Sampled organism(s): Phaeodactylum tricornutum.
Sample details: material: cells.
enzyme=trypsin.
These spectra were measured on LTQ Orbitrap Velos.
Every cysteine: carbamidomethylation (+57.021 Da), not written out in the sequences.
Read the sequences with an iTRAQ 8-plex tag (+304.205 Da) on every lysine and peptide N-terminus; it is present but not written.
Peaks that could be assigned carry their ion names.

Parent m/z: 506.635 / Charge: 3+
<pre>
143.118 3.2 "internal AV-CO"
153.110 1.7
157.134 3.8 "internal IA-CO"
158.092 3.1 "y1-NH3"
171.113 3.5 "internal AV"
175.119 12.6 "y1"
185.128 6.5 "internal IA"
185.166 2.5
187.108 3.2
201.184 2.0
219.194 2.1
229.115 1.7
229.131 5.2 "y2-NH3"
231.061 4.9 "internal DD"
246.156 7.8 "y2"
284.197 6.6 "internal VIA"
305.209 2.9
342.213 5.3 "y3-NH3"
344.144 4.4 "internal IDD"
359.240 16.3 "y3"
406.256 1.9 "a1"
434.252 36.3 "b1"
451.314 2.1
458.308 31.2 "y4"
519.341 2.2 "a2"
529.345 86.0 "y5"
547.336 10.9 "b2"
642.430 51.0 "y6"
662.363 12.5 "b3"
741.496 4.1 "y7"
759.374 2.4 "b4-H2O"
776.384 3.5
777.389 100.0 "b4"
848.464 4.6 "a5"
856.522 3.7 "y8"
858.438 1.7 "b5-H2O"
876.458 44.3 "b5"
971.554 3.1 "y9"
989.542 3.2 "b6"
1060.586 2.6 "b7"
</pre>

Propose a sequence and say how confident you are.
EIDDVIAVLAR 0.99

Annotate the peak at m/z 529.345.
Identity of m/z 529.345: y5 - the last 5 residues (AVLAR), charge 1+.